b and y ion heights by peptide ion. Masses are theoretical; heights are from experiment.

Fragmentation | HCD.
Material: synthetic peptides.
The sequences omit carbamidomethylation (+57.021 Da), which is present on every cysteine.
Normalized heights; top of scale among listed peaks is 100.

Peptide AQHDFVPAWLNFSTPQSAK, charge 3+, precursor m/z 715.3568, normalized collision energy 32
147.113	6	y1
200.103	1	b2
218.150	4	y2
305.182	20	y3
337.162	7	b3
398.193	8	b7 2+
433.241	3	y4
433.711	5	b8 2+
452.189	14	b4
526.751	21	b9 2+
530.293	97	y5
583.293	8	b10 2+
599.257	32	b5
631.341	29	y6
640.315	2	b11 2+
698.326	100	b6
713.849	2	b12 2+
718.373	73	y7
723.872	2	y13 2+
795.378	6	b7
856.415	1	b15 2+
865.441	46	y8
866.416	70	b8
979.484	63	y9
1052.495	30	b9
1092.568	12	y10
1165.579	4	b10
1278.648	2	y11
1279.622	4	b11
1349.685	1	y12

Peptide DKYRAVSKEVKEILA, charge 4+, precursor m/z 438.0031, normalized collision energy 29
203.139	10	y2
244.129	2	b2
282.150	2	b4 2+
359.861	3	b9 3+
367.203	5	b6 2+
392.884	1	b10 3+
410.719	1	b7 2+
435.582	6	b11 3+
474.767	10	b8 2+
478.596	22	b12 3+
502.628	3	y13 3+
516.291	100	b13 3+
545.326	19	y14 3+
553.986	24	b14 3+
573.361	2	y5
588.822	8	b10 2+
634.331	1	b5
652.870	15	b11 2+
672.429	1	y6
717.391	20	b12 2+
733.399	4	b6
773.933	15	b13 2+
820.431	1	b7
948.526	1	b8

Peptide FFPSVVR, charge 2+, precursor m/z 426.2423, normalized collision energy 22
175.119	1	y1
274.187	1	y2
279.174	85	y5 2+
295.144	19	b2
352.708	4	y6 2+
373.256	1	y3
460.288	5	y4
557.341	100	y5
704.409	2	y6

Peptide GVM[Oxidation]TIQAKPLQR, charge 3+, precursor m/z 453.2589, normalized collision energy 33
157.097	69	b2
175.119	59	y1
257.161	16	y4 2+
304.133	13	b3
420.756	12	y7 2+
477.298	27	y8 2+
513.314	100	y4
527.822	31	y9 2+
592.329	32	b11 2+
601.340	97	y10 2+
641.409	17	y5
712.446	43	y6
840.505	43	y7
953.589	12	y8

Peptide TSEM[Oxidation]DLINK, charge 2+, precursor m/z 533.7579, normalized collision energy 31
147.113	28	y1
189.087	60	b2
261.156	100	y2
318.130	8	b3
374.240	47	y3
375.197	6	y6 2+
439.718	9	y7 2+
465.165	4	b4
483.234	19	y8 2+
487.324	25	y4
580.192	10	b5
602.351	46	y5
693.276	8	b6
749.386	57	y6
806.360	3	b7
878.429	59	y7
965.461	24	y8

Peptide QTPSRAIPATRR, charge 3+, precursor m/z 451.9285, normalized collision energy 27
175.119	21	y1
230.114	10	b2
300.682	23	y5 2+
377.714	3	b7 2+
426.240	6	b8 2+
432.268	3	y3
503.305	3	y4
514.310	5	y9 2+
562.836	100	y10 2+
590.333	8	b11 2+
600.358	24	y5
613.360	13	y11 2+
754.421	8	b7

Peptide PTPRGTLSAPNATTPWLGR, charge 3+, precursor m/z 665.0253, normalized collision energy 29
175.119	7	y1
199.108	13	b2
232.140	7	y2
255.145	2	b5 2+
314.682	25	y5 2+
345.224	4	y3
362.211	3	b7 2+
365.206	4	y6 2+
405.727	5	b8 2+
441.246	11	b9 2+
489.772	7	b10 2+
531.304	8	y4
546.793	17	b11 2+
556.796	50	y10 2+
582.312	19	b12 2+
592.315	4	y11 2+
610.331	5	b6
628.357	100	y5
632.836	7	b13 2+
683.360	4	b14 2+
723.415	5	b7
729.404	33	y6
810.447	11	b8
830.452	32	y7
881.468	79	b17 2+
881.484	79	b9
897.984	10	y17 2+
901.489	18	y8
948.508	4	y18 2+
1015.532	13	y9
1112.585	10	y10
1163.617	3	b12

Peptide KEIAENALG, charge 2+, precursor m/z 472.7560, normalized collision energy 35
189.123	35	y2
258.145	5	b2
260.160	1	y3
286.158	4	b5 2+
343.179	10	b6 2+
371.229	13	b3
374.203	1	y4
378.698	8	b7 2+
442.266	16	b4
571.309	27	b5
685.352	62	b6
756.389	100	b7

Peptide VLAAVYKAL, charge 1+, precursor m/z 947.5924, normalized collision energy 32
213.160	16	b2
284.197	44	b3
331.234	26	y3
355.234	100	b4
454.302	43	b5
494.297	28	y4
593.366	5	y5
617.366	14	b6
664.403	4	y6
735.440	3	y7
745.461	6	b7
816.498	42	b8
848.524	2	y8

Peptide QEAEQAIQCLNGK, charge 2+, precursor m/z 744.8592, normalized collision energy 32
147.113	58	y1
204.134	58	y2
258.108	79	b2
318.177	72	y3
329.146	100	b3
431.261	34	y4
458.188	25	b4
580.790	22	y10 2+
591.292	86	y5
657.284	10	b6
719.350	91	y6
770.368	8	b7
832.435	86	y7
903.472	90	y8
1031.530	40	y9
1160.573	48	y10
1231.610	51	y11

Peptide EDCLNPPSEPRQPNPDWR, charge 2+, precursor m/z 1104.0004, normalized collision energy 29
175.119	7	y1
361.198	100	y2
405.107	4	b3
573.278	3	y4
583.297	11	y9 2+
784.374	5	y6
788.387	17	y13 2+
845.408	3	y14 2+
981.966	35	y16 2+
1039.479	7	y17 2+
1042.415	3	b9
1165.586	11	y9
1634.723	3	b14
1846.802	36	b16